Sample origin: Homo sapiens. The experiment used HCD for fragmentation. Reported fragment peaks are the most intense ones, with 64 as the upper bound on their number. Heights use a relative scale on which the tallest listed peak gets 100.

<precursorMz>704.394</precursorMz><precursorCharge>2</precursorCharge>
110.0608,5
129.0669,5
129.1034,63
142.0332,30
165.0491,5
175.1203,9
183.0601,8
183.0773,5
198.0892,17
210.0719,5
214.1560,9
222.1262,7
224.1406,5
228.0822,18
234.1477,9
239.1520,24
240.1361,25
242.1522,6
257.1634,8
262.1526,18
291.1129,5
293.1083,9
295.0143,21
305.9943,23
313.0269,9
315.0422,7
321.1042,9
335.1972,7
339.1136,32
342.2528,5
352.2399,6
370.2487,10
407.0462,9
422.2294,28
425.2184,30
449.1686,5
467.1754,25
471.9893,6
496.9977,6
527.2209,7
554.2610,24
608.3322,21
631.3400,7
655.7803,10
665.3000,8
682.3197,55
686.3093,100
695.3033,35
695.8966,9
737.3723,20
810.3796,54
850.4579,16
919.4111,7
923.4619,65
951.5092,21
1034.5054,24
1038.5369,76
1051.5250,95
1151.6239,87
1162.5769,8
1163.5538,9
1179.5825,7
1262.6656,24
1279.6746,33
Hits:
1. KQISTLESVSTSK, probability 99%
PTMs: none
Elemental formula: C59H106N16O23
Theoretical neutral mass: 1406.7617 Da
Matched intensity: 36%
Backbone bonds with an ion: 11 of 12
Neutral mass: 1406.773 Da
Peak assignments: 1151.6239 -> y11, 1038.5369 -> y10, 129.1034 -> y1-H2O, 1279.6746 -> y12, 422.2294 -> y4, 240.1361 -> b2-NH3, 239.1520 -> b2-H2O, 1262.6656 -> y12-NH3, 951.5092 -> y9, 608.3322 -> y6, 737.3723 -> y7, 850.4579 -> y8, 370.2487 -> b3, 234.1477 -> y2, 257.1634 -> b2, 631.3400 -> b12^2, 335.1972 -> y3, 352.2399 -> b3-H2O, 342.2528 -> a3